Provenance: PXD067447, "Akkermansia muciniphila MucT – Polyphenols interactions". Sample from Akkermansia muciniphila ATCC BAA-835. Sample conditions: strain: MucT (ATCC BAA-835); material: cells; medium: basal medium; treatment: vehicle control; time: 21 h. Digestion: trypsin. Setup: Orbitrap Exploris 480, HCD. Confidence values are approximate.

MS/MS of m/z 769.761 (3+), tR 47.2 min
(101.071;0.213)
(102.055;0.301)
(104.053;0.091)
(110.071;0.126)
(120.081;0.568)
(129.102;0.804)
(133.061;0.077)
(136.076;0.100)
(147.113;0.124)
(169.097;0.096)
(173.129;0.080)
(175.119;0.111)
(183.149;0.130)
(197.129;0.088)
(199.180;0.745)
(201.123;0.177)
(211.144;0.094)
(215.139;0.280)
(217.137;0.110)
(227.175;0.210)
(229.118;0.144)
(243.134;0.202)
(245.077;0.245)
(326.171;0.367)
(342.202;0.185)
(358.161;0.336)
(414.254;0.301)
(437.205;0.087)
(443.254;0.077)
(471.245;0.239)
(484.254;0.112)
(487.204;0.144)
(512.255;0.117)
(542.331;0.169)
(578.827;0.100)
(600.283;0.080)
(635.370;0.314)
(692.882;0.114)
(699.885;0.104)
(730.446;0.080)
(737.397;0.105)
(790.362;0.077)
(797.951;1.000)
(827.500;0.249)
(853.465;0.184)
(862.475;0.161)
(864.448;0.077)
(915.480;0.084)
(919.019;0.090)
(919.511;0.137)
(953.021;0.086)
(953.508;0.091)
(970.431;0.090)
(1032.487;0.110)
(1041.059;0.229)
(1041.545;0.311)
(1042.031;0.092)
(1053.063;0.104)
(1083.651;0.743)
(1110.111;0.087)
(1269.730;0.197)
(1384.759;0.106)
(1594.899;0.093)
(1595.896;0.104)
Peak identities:
175.12 → y1
1083.65 → y9
542.33 → y9++
1269.73 → y10
635.37 → y10++
1384.76 → y11
692.88 → y11++
1594.90 → y13
797.95 → y13++
862.48 → y14++
919.02 → y15++
1041.06 → y17++
227.18 → b2
342.20 → b3
471.25 → b4
853.47 → y14-H2O++
199.18 → a2
443.25 → a4
326.17 → internal PLD
358.16 → internal IDE
487.20 → internal DELE
101.07 → imm Q
102.06 → imm E
1595.90 → y13 isotope
Best candidate: LIDELEPLDWPESIKLLQR [99%]
Modified residues: none
Formula: C106H171N25O32
Calculated monoisotopic mass: 2306.2522 Da
Explained intensity: 51%
Backbone bonds with an ion: 9 of 18
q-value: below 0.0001
Organism: Akkermansia muciniphila
Measured neutral mass: 2306.261 Da
Residues whose order the peaks leave open: P7-L8, P11-Q18